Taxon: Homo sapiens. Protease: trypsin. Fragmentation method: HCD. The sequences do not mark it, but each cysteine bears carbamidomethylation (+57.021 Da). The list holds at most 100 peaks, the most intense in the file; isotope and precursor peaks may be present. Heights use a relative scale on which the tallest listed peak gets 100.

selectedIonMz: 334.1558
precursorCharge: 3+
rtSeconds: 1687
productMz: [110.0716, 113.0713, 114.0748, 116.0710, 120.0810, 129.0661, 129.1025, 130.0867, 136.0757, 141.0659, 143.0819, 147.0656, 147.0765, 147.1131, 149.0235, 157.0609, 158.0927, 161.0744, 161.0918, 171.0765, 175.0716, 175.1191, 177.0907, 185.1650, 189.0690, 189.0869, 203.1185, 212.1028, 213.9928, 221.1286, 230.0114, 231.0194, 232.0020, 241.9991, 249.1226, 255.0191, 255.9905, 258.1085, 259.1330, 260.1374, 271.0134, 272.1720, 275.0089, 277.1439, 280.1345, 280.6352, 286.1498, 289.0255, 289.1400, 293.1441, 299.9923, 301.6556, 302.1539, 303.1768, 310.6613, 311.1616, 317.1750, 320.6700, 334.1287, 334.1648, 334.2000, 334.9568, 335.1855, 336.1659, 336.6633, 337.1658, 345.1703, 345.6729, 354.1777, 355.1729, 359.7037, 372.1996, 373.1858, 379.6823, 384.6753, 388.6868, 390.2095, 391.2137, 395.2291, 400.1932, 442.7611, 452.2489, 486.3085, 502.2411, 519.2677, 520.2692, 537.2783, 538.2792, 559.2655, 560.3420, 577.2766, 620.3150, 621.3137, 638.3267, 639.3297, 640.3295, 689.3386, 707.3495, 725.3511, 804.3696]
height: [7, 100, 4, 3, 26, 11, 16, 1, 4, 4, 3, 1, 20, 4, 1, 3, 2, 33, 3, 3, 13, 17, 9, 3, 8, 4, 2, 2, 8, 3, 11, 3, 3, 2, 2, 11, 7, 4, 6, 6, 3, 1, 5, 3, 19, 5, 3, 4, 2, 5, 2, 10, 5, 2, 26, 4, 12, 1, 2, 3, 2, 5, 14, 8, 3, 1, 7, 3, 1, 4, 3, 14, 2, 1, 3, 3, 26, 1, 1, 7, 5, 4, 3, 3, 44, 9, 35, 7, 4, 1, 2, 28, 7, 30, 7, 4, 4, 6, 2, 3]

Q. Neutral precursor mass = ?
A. Mass (neutral) 999.446 Da, computed as (m/z − 1.00728) × 3.

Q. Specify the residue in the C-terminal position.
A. Arginine (R).

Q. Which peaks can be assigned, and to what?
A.
120.0810	Imm-F
147.0765	SS-CO internal
157.0609	SS-H2O internal
158.0927	y1-NH3
161.0744	a2
161.0918	ST-CO internal
171.0765	ST-H2O internal
175.0716	SS internal
175.1191	y1
189.0690	b2
189.0869	ST internal
221.1286	TF-CO internal
249.1226	TF internal
286.1498	y2-NH3
303.1768	y2
310.6613	y5-H2O++
311.1616	y5-H2O++ 13C
354.1777	y6-H2O++
372.1996	y3-H2O
373.1858	y3-NH3
390.2095	y3
391.2137	y3 13C
519.2677	y4-H2O
520.2692	y4-H2O 13C
537.2783	y4
538.2792	y4 13C
620.3150	y5-H2O
621.3137	y5-H2O 13C
638.3267	y5
639.3297	y5 13C
640.3295	y5 13C2
707.3495	y6-H2O
725.3511	y6

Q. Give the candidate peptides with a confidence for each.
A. GMSSTFSQR
Certainty: confident

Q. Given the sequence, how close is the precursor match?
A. Compared with the calculated m/z (334.1554), the error amounts to +1.2 ppm.